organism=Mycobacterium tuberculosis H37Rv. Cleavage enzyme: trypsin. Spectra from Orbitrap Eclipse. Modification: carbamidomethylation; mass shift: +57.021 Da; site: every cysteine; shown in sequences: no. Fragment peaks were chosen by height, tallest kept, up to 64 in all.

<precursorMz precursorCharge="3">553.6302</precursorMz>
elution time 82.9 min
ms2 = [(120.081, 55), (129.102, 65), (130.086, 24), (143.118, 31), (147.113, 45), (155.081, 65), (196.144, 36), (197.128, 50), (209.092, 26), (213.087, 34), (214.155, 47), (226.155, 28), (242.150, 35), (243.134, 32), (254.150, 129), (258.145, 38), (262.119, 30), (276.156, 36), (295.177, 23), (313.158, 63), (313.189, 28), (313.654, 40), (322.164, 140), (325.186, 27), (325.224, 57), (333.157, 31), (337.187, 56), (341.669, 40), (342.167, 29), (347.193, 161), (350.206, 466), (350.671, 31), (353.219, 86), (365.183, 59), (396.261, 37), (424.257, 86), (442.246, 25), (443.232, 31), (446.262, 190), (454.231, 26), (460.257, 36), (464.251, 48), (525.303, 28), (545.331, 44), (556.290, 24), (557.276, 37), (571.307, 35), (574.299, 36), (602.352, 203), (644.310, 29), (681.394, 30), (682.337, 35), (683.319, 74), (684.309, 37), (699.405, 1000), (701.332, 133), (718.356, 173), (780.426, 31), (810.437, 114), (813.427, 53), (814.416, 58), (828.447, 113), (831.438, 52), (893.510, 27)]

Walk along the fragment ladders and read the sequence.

The neutral mass calculated from the precursor m/z 553.6302 and charge 3+ is 1657.869 Da.

For the y series, read from the C-terminus and start from water plus a proton (19.018):
y1 147.113: +128.095 = K
y2 276.156: +129.043 = E
y3 347.193: +71.037 = A
y4 446.262: +99.069 = V
y5 545.331: +99.069 = V
y6 602.352: +57.021 = G
y7 699.405: +97.053 = P
y8 828.447: +129.042 = E
Interval from the last y ion to the full peptide (MH+): 830.43 = a stretch that the mass alone does not identify

b series | from N-terminus | start H+ (1.007):
b2 242.150: +241.143 = a gap that may be L/I + Q (this step gives no order)
b3 313.189: +71.039 = A
b4 460.257: +147.068 = F
b5 574.299: +114.042 = N
b7 718.356: +144.057 = a gap that may be G + S (this step gives no order)
b8 831.438: +113.082 = L/I

Result: [241.143 Da]AFN[144.057 Da]LEPGVVAEK, incomplete where a mass is shown. Read L as L or I.

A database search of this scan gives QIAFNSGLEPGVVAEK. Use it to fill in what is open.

241.143 Da is QI, whose residues add up to 241.143.
144.057 Da is SG, whose residues add up to 144.053.
Peptide mass: 1657.868 Da (calculated).

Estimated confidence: 99%
Ions assigned: 120.081 (imm F), 129.102 (y1-H2O), 130.086 (y1-NH3), 147.113 (y1), 155.081 (int(PG)), 214.155 (a2), 242.150 (b2), 243.134 (int(LE)), 254.150 (int(PGV)), 258.145 (y2-H2O), 262.119 (int(FN)), 276.156 (y2), 295.177 (b3-H2O), 313.189 (b3), 333.157 (int(AFN)), 347.193 (y3), 350.206 (y7 2+), 353.219 (int(PGVV)), 424.257 (int(PGVVA)), 442.246 (b4-H2O), 443.232 (b4-NH3), 446.262 (y4), 460.257 (b4), 545.331 (y5), 556.290 (b5-H2O), 557.276 (b5-NH3), 574.299 (b5), 602.352 (y6), 644.310 (b6-NH3), 681.394 (y7-H2O), 699.405 (y7), 701.332 (b7-NH3), 718.356 (b7), 810.437 (y8-H2O), 813.427 (b8-H2O), 814.416 (b8-NH3), 828.447 (y8), 831.438 (b8)